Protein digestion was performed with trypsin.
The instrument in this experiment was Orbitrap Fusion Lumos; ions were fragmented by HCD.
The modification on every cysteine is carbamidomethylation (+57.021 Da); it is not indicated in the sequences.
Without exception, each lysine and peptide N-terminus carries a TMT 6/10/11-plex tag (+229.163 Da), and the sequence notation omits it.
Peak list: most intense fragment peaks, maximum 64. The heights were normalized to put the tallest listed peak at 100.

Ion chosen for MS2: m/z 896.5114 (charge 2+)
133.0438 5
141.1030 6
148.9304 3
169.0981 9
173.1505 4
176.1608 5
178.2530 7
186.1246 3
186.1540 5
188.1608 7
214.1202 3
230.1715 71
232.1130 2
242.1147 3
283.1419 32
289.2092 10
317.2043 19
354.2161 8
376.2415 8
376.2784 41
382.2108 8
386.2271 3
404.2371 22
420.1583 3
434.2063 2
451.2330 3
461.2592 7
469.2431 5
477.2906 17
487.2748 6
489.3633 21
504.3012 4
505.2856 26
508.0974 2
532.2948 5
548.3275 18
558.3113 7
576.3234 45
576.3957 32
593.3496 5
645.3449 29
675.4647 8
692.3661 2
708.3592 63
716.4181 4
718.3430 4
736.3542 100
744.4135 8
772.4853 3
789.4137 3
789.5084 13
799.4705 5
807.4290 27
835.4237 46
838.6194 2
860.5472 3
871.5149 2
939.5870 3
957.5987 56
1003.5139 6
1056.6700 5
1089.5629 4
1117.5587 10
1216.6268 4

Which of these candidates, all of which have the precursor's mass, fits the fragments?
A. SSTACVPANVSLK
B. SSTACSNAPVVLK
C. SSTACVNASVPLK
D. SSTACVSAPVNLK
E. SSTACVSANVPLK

Answer A: SSTACVPANVSLK. Matched b and y ions by option: 17 for A, 8 for B, 10 for C, 10 for D and 10 for E.

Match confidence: confident, 99%
Explained peaks: 133.0438 (immonium C(cam)), 141.1030 (internal PA-CO), 169.0981 (internal PA), 186.1246 (internal NV-CO), 214.1202 (internal NV), 230.1715 (tag ion), 283.1419 (internal PAN), 289.2092 (a1), 317.2043 (b1), 376.2415 (a2), 376.2784 (y1), 382.2108 (internal VPAN), 386.2271 (b2-H2O), 404.2371 (b2), 420.1583 (internal STAC), 469.2431 (internal PANVS), 477.2906 (a3), 487.2748 (b3-H2O), 489.3633 (y2), 505.2856 (b3), 548.3275 (a4), 558.3113 (b4-H2O), 576.3234 (b4), 576.3957 (y3), 675.4647 (y4), 708.3592 (a5), 718.3430 (b5-H2O), 736.3542 (b5), 772.4853 (y5-NH3), 789.5084 (y5), 807.4290 (a6), 835.4237 (b6), 860.5472 (y6), 939.5870 (y7-H2O), 957.5987 (y7), 1003.5139 (b8), 1056.6700 (y8), 1089.5629 (a9), 1117.5587 (b9), 1216.6268 (b10)